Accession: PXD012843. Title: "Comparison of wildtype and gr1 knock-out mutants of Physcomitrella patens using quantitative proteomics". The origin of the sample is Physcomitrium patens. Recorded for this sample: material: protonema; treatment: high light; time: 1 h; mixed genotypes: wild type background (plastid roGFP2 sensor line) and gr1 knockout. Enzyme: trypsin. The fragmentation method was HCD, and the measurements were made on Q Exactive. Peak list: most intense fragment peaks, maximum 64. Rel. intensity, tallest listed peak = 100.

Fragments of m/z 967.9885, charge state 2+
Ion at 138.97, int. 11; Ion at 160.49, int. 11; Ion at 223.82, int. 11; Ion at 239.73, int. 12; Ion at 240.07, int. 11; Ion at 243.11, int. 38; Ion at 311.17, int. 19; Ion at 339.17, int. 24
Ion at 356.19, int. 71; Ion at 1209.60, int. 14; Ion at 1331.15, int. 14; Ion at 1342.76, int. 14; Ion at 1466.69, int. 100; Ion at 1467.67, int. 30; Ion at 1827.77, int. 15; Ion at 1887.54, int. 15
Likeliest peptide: QNLIPC[Carbamidomethyl]IEFDTVGSVSR, 90%
Mods: carbamidomethylation on C6
Elemental formula: C83H135N23O28S
Calculated monoisotopic mass: 1933.9568 Da
Share of listed intensity explained: 60%
Bond coverage: 4 of 16
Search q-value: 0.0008
Measured neutral mass: 1933.962 Da
Termini: one end was not made by the enzyme
Matched peaks:
Ion at 138.97, int. 11 [?]; Ion at 160.49, int. 11 [?]; Ion at 223.82, int. 11 [?]; Ion at 239.73, int. 12 [?]; Ion at 240.07, int. 11 [?]; Ion at 243.11, int. 38 [b2]; Ion at 311.17, int. 19 [?]; Ion at 339.17, int. 24 [b3-NH3]
Ion at 356.19, int. 71 [b3]; Ion at 1209.60, int. 14 [y11]; Ion at 1331.15, int. 14 [?]; Ion at 1342.76, int. 14 [?]; Ion at 1466.69, int. 100 [y13]; Ion at 1467.67, int. 30 [?]; Ion at 1827.77, int. 15 [?]; Ion at 1887.54, int. 15 [?]